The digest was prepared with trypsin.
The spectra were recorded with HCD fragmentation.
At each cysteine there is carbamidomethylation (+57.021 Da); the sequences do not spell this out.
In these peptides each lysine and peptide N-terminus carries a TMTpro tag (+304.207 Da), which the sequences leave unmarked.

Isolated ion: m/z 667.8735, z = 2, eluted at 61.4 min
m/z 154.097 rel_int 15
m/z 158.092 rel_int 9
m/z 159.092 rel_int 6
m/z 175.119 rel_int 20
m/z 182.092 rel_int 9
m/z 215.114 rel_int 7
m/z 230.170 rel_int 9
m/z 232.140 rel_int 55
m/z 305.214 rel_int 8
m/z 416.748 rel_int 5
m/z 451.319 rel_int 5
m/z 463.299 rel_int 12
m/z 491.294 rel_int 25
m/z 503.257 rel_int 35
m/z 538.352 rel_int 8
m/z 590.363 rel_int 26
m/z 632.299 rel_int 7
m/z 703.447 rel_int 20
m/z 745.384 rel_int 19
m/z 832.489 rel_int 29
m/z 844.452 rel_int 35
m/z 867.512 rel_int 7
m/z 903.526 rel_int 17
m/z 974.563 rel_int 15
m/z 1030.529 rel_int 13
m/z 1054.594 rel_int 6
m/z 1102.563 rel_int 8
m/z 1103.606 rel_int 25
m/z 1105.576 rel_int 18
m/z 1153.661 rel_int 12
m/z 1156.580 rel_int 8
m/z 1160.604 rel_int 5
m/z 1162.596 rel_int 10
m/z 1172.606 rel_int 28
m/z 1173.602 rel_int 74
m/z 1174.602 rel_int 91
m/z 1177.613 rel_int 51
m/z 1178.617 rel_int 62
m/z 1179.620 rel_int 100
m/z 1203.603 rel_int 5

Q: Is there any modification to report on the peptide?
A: No, none to report.

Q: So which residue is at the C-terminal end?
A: R (arginine).

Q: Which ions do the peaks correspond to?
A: {"y1-NH3+": 158.092, "W immonium": 159.092, "y1+": 175.119, "y2-NH3+": 215.114, "y2+": 232.140, "whole tag": 305.214, "a1+": 463.299, "b1+": 491.294, "y5+": 503.257, "b2+": 590.363, "y6+": 632.299, "b3+": 703.447, "y7+": 745.384, "b4+": 832.489, "y8+": 844.452, "b5+": 903.526, "b6+": 974.563, "b7+": 1103.606}

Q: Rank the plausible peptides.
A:
1. WVIEAAEGR (firm)